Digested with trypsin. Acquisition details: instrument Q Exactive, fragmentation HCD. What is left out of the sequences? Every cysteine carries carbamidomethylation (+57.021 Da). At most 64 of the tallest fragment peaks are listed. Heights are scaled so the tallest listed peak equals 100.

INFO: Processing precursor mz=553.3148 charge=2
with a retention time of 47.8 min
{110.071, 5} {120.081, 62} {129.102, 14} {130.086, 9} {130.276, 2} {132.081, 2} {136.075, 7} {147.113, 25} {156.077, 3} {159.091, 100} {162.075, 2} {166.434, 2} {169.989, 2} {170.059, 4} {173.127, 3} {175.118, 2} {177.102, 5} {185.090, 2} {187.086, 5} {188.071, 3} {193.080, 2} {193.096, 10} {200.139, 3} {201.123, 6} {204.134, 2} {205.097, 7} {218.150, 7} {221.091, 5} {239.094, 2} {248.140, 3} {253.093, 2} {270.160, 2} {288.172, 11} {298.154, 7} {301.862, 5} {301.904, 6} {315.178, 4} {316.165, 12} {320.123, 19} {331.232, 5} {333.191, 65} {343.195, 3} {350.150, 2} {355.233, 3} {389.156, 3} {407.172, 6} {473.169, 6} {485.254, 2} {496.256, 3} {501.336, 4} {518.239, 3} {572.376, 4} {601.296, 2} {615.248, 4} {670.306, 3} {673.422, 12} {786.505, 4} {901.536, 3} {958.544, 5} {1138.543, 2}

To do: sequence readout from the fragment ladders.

The precursor at m/z 553.3148 with charge 2+ has a neutral mass of 1104.615 Da.

y series, read from the C-terminus, starting from water plus a proton (19.018):
y1 147.113: +128.095 = K
y2 218.150: +71.037 = A
y3 331.232: +113.082 = L/I
y5 501.336: +170.104 = perhaps A + V, or G + L/I (order unknown)
y6 572.376: +71.040 = A
y7 673.422: +101.046 = T
y8 786.505: +113.083 = L/I
y9 901.536: +115.031 = D
Spacing between the final y ion and MH+: 204.09 = perhaps F + G (order unknown)

b series | from N-terminus | start H+ (1.007):
b2 205.097: +204.090 = perhaps F + G (order unknown)
b3 320.123: +115.026 = D

What the steps support is <gap 204.090>DLTA<gap 170.104>LAK; they leave the rest open. L = Leu or Ile.

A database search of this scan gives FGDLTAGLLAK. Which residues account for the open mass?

204.090: FG, 204.090 by calculation
170.104: GL, 170.106 by calculation
Its calculated mass is 1104.618 Da, and the precursor gives 1104.615.

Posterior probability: 99%
Annotated peaks: imm. F (120.081), y1-H2O+ (129.102), y1-NH3+ (130.086), y1+ (147.113), a2+ (177.102), b2-H2O+ (187.086), y2-H2O+ (200.139), y2-NH3+ (201.123), b2+ (205.097), y2+ (218.150), b3+ (320.123), y3+ (331.232), internal-LTAG (343.195), internal-AGLL (355.233), y5+ (501.336), y6+ (572.376), y7+ (673.422), y8+ (786.505), y9+ (901.536)